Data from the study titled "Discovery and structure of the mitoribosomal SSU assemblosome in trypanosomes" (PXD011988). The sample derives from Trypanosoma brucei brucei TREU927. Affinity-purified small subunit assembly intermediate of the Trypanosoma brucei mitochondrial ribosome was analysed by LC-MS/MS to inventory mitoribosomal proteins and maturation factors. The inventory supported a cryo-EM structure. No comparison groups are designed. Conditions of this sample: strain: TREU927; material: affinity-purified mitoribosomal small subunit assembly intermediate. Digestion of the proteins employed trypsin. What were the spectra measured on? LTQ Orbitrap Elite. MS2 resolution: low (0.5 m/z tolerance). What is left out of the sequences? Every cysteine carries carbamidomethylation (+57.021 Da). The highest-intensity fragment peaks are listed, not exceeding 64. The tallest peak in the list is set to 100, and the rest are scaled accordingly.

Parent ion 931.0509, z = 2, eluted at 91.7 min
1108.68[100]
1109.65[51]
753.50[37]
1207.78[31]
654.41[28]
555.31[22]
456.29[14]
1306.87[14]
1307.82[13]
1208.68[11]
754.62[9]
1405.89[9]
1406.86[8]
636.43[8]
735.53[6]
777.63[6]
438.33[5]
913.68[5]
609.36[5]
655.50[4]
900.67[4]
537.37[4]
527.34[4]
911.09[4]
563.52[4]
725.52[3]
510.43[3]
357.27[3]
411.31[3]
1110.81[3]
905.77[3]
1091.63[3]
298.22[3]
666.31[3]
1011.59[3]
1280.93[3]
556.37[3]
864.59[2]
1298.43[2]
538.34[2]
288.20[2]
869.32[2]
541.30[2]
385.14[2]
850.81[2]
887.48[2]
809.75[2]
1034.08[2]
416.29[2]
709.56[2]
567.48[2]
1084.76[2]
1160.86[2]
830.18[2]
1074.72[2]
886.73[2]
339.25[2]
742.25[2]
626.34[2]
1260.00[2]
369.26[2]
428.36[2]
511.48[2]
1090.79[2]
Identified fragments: 288.20 y2 +LR; 416.29 y3 +Q; 563.52 y4 +F; 777.63 y6 +TL; 864.59 y7 +S; 1011.59 y8 +F; 1108.68 y9 +P; 1207.78 y10 +V; 1306.87 y11 +V; 1405.89 y12 +V; 357.27 b4; 456.29 b5 +V; 555.31 b6 +V; 654.41 b7 +V; 753.50 b8 +V; 1084.76 b11 +PFS; 1091.63 y9-NH3; 438.33 b5-H2O; 537.37 b6-H2O; 636.43 b7-H2O; 735.53 b8-H2O; 1280.93 b13-H2O; 527.34 a6; 725.52 a8; 556.37 b6 M+1; 655.50 b7 M+1; 754.62 b8 M+1; 1109.65 y9 M+1; 1208.68 y10 M+1; 1307.82 y11 M+1; 1406.86 y12 M+1
Leading candidate: SGVLVVVVPFSTLFQLR
Match probability: 0.99
PTMs: none
Molecular formula: C89H145N21O22
Calculated monoisotopic mass: 1860.0873 Da
Precursor error: -0.0 ppm
Share of listed intensity explained: 84%
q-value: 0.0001
Source protein: Uncharacterized protein (Tb10.389.1520, Q389C1)
Neutral mass: 1860.087 Da
Stretches of unproven order: S1-L4, T12-L13, L16-R17